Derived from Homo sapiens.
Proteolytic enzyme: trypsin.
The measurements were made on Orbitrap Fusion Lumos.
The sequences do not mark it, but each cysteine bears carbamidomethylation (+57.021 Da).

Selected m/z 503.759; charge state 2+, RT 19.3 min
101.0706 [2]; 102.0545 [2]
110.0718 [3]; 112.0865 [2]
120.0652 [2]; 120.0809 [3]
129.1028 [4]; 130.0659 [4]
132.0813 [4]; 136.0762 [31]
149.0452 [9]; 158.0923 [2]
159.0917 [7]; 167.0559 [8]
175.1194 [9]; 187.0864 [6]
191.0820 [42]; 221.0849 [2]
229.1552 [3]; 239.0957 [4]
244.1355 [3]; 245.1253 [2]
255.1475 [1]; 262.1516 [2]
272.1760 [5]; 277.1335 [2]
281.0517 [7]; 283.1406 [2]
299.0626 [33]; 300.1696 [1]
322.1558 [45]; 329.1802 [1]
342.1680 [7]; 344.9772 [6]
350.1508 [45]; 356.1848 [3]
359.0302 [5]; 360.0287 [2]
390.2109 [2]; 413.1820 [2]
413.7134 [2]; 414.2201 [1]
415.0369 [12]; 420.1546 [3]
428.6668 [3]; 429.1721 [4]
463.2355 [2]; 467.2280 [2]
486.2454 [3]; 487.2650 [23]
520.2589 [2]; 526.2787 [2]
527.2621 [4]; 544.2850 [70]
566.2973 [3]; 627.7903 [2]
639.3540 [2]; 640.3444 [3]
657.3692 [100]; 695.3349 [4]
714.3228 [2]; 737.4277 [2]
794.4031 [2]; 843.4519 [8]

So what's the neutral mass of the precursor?
1005.503 Da, where the mass equals 2 times (m/z − 1.00728).

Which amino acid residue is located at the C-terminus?
R, that is, arginine.

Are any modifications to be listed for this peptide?
None.

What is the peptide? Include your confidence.
YWLGPGASR (99%)

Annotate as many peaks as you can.
112.0865 -> imm. R-NH3 | 136.0762 -> imm. Y | 158.0923 -> y1-NH3 | 159.0917 -> imm. W | 175.1194 -> y1 | 244.1355 -> y5^2 | 245.1253 -> y2-NH3 | 262.1516 -> y2 | 272.1760 -> internal-WL-CO | 283.1406 -> internal-GPGA | 300.1696 -> internal-WL | 322.1558 -> a2 | 350.1508 -> b2 | 390.2109 -> y4 | 413.7134 -> y8-NH3^2 | 463.2355 -> b3 | 487.2650 -> y5 | 520.2589 -> b4 | 526.2787 -> y6-H2O | 527.2621 -> y6-NH3 | 544.2850 -> y6 | 639.3540 -> y7-H2O | 640.3444 -> y7-NH3 | 657.3692 -> y7 | 843.4519 -> y8

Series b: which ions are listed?
b2, b3 and b4.

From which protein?
Transmembrane protein 89 (TMEM89, A2RUT3), residues 57 to 65.

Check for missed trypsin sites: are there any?
Zero.